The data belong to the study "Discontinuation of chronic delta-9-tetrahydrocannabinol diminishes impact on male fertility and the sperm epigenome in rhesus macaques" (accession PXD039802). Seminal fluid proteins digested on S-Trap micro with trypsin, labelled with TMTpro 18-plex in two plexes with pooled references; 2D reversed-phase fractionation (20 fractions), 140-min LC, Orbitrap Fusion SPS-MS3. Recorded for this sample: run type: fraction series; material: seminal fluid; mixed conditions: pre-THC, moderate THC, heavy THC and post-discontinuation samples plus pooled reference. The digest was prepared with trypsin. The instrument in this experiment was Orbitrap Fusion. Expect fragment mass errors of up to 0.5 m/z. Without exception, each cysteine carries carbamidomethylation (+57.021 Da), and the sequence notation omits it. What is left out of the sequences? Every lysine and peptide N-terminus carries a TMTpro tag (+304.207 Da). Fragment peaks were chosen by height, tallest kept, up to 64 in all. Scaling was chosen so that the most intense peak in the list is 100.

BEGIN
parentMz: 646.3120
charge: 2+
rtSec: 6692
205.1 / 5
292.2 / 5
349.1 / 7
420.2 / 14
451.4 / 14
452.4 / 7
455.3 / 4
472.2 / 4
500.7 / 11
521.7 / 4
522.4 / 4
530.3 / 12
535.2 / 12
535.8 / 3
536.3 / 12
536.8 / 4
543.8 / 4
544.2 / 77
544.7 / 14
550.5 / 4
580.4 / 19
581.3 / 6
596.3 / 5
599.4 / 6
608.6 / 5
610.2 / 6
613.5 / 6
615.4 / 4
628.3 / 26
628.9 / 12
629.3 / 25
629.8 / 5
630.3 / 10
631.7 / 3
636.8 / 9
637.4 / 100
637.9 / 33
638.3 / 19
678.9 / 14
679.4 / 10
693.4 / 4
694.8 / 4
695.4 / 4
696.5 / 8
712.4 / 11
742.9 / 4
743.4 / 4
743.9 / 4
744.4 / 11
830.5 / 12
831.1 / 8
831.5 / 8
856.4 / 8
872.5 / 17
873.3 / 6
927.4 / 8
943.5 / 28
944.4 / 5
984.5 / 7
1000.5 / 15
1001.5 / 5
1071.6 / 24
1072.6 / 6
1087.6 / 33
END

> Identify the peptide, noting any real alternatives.
FM(+15.99)LCAGSW
Match probability: 99%

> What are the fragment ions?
[(637.4, "p-H2O 2+"), (1087.6, "b7"), (943.5, "b5"), (580.4, "y5"), (872.5, "b4"), (1000.5, "b6"), (420.2, "y4"), (712.4, "b3"), (349.1, "y3"), (452.4, "b1"), (873.3, "b4 13C"), (599.4, "b2"), (292.2, "y2"), (1001.5, "b6 13C"), (944.4, "b5 13C"), (205.1, "y1"), (695.4, "b3-NH3"), (693.4, "y6")]

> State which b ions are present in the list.
b1, b2, b3, b4, b5, b6 and b7.

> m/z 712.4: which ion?
m/z 712.4 is due to b3, that is, the first 3 residues (FML), charge 1+.

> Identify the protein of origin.
Prostate-specific antigen (KLK3, P33619), residues 195 to 202 (other genes whose proteins hold it: 2).

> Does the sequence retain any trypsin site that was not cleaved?
Missed cleavages: none.